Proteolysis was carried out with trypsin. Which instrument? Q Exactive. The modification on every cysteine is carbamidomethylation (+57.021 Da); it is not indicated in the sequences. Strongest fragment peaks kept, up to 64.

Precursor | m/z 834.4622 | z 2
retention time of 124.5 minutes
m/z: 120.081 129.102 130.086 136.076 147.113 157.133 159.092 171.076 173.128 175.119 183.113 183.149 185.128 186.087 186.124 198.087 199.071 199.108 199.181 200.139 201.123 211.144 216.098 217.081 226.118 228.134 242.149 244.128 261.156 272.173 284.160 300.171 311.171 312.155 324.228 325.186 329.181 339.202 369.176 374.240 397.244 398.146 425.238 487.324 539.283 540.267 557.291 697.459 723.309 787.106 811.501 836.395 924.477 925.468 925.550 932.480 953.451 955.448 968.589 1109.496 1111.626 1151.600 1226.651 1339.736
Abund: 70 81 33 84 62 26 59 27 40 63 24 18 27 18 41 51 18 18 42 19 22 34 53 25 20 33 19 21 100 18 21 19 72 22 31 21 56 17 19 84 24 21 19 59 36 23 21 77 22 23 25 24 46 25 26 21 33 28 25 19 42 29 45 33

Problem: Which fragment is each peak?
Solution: 147.113 (y1 +K), 261.156 (y2 +N), 374.240 (y3 +I), 487.324 (y4 +I), 697.459 (y6 +PL), 811.501 (y7 +N), 925.550 (y8 +N), 1111.626 (y9 +W), 1226.651 (y10 +D), 1339.736 (y11 +I), 216.098 (b2 +QS), 329.181 (b3 +I), 557.291 (b5 +ID), 129.102 (y1-H2O), 130.086 (y1-NH3), 244.128 (y2-NH3), 198.087 (b2-H2O), 199.071 (b2-NH3), 311.171 (b3-H2O), 312.155 (b3-NH3), 425.238 (b4-NH3), 539.283 (b5-H2O), 540.267 (b5-NH3), 953.451 (b8-H2O), 173.128 (int(SI-CO)), 183.113 (int(SI-H2O)), 183.149 (int(PL-CO)), 200.139 (int(IN-CO)), 201.123 (int(SI)), 211.144 (int(PL)), 228.134 (int(IN)), 324.228 (int(PLI)), 325.186 (int(NPL)), 159.092 (immonium W)

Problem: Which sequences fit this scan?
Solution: QSIIDWNNPLIINK, 99%

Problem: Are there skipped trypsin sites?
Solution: No, none.